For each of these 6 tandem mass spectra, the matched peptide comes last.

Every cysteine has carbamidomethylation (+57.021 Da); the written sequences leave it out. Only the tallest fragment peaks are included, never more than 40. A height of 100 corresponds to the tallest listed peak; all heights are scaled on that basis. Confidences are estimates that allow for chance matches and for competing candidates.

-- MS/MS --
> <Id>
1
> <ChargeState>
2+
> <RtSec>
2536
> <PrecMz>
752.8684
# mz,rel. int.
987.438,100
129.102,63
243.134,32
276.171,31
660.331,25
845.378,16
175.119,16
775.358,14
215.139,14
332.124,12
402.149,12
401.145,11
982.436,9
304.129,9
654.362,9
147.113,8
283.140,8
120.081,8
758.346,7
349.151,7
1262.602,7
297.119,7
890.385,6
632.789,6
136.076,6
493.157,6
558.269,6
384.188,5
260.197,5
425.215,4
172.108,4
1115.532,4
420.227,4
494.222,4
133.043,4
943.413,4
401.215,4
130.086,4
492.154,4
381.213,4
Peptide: IQ(deam)FKPDDGTTPER
ID confidence: 0.99
Calculated monoisotopic mass: 1503.7205 Da; Intensity explained: 54%
Fragment matches:
  987.44 y9
  243.13 b2
  276.17 internal FK
  660.33 y6
  175.12 y1
  775.36 y7
  215.14 a2
  120.08 imm F
  1262.60 y11
  890.39 y8
  558.27 y10(2+)
  384.19 y3-NH3
  1115.53 y10
  494.22 y9(2+)
  401.22 y3

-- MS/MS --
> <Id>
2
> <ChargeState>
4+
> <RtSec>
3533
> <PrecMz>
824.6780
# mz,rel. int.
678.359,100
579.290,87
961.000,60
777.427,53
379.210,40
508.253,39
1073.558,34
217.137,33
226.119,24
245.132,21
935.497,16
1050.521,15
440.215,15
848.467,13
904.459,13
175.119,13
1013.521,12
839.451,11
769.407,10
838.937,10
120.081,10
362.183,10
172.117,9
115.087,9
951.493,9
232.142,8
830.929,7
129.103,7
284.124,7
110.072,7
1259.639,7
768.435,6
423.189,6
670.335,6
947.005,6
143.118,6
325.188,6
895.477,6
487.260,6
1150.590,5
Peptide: MLLELSEEHKEHLAFLPQVDSAVVAEFGR via the M+1 peak
ID confidence: 0.90
Calculated monoisotopic mass: 3293.6754 Da; Intensity explained: 84%
Fragment matches:
  678.36 y6
  579.29 y5
  961.00 b16(2+)
  777.43 y7
  379.21 y3
  508.25 y4
  1073.56 b18(2+)
  217.14 a2
  226.12 internal PQ
  245.13 b2
  935.50 y9
  1050.52 y10
  440.22 internal PQVD
  848.47 y8
  904.46 b15(2+)
  175.12 y1
  120.08 imm F
  362.18 y3-NH3
  232.14 y2
  830.93 b14(2+)
  110.07 imm H
  1259.64 b22(2+)
  670.34 b11(2+)
  325.19 internal PQV
  487.26 b4

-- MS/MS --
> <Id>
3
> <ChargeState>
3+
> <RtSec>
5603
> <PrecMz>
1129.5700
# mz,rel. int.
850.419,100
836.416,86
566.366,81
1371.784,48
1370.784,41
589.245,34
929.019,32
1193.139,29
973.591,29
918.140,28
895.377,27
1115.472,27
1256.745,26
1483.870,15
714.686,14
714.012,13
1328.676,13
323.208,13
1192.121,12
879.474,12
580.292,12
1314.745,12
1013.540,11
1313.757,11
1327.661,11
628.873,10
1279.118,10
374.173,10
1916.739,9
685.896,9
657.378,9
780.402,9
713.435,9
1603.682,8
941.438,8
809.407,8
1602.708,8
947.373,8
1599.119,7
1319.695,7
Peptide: VESKYGPPCPSCPAPEFLGGPSVFLFPPKPK
ID confidence: 0.90
Calculated monoisotopic mass: 3385.6879 Da; Intensity explained: 40%
Fragment matches:
  566.37 y5
  1371.78 y13+i
  1370.78 y13
  929.02 y17(2+)
  973.59 y8
  1256.75 y11
  1483.87 y14
  323.21 internal PPK
  1313.76 y12
  628.87 y11(2+)
  374.17 internal PEF
  685.90 y13(2+)
  657.38 y12(2+)
  713.44 y6

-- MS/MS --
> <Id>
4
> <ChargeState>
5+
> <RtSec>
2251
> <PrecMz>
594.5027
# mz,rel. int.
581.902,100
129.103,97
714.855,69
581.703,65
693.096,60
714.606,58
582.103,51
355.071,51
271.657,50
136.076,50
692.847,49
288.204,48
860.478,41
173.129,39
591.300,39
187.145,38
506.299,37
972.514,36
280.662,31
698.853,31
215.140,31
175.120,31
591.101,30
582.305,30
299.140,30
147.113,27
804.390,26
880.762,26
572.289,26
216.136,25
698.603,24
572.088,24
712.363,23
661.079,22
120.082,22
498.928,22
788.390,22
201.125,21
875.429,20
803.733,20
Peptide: LSKEDIERM(ox)VQEAEKYKAEDEKQR
ID confidence: 0.90
Calculated monoisotopic mass: 2967.4608 Da; Intensity explained: 44%
Fragment matches:
  581.90 precursor-CH4SO(5+)+i
  581.70 precursor-CH4SO(5+)
  582.10 precursor-CH4SO(5+)+2i
  271.66 y4-H2O(2+)
  136.08 imm Y
  173.13 a2
  591.30 precursor-NH3(5+)+i
  280.66 y4(2+)
  175.12 y1
  591.10 precursor-NH3(5+)
  582.31 precursor-CH4SO(5+)+3i
  804.39 y6
  880.76 y21(3+)
  712.36 y11(2+)
  498.93 y12(3+)
  201.13 b2
  875.43 y7
  803.73 b20(3+)

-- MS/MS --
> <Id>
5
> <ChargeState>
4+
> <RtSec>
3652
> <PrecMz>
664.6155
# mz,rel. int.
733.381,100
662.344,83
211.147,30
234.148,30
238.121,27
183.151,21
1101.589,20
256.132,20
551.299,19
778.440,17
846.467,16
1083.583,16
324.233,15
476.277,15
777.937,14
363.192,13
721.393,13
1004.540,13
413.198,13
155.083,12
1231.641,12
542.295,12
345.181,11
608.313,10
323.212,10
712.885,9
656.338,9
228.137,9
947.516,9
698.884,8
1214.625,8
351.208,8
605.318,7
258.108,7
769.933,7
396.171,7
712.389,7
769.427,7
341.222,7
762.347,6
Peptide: QFHWYKDLLPLLPGTIAGEIESK
ID confidence: 0.99
Calculated monoisotopic mass: 2654.4108 Da; Intensity explained: 91%
Fragment matches:
  733.38 y7
  662.34 y6
  211.15 internal LP
  234.15 y2
  238.12 internal PGT-H2O
  183.15 internal LP-CO
  1101.59 y11
  256.13 internal PGT
  551.30 y11(2+)
  778.44 b12(2+)+i
  846.47 y8
  1083.58 y11-H2O
  324.23 internal LLP
  476.28 y4
  777.94 b12(2+)
  363.19 y3
  721.39 b11(2+)
  1004.54 y10
  413.20 b3
  155.08 internal PG
  1231.64 b9
  542.30 y11-H2O(2+)
  345.18 y3-H2O
  712.89 b11-NH3(2+)
  656.34 b10-NH3(2+)
  947.52 y9
  1214.63 b9-NH3
  605.32 y5
  769.93 b12-NH3(2+)+i
  396.17 b3-NH3
  712.39 b11-H2O(2+)
  769.43 b12-NH3(2+)
  762.35 b5

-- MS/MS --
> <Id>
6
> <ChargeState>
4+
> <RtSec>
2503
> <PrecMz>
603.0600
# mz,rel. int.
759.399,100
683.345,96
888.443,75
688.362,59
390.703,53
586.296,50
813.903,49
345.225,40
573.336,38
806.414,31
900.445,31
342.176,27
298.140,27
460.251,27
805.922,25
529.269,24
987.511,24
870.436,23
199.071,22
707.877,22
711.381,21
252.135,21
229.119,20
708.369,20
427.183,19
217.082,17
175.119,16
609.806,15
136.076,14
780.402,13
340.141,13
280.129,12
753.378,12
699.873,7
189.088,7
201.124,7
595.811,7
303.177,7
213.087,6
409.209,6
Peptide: TKFETEQALRMSVEADIN(deam)GLR
ID confidence: 0.90
Calculated monoisotopic mass: 2408.2006 Da; Intensity explained: 36%
Fragment matches:
  759.40 y7
  888.44 y8
  688.36 y6
  345.23 y3
  573.34 y5
  460.25 y4
  987.51 y9
  870.44 y8-H2O
  175.12 y1

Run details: Sample organism: Homo sapiens. Cleaved with trypsin. Fragmentation = HCD.